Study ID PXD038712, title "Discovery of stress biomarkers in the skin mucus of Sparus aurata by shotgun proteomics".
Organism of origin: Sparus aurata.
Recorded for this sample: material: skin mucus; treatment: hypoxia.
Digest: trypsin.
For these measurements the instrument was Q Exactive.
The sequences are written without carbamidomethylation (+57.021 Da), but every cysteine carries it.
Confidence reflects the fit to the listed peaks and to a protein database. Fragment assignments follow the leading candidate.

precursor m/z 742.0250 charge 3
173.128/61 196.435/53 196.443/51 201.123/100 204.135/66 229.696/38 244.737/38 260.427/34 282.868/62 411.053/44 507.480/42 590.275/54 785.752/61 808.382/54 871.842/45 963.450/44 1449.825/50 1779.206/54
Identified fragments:
y(2): 204.135
y(6): 590.275
y(8): 808.382
b(2): 201.123
a(2): 173.128
Best match: SLVGGERDPMNLFAFGDVDGK [0.60]
Neutral mass: 2223.053 Da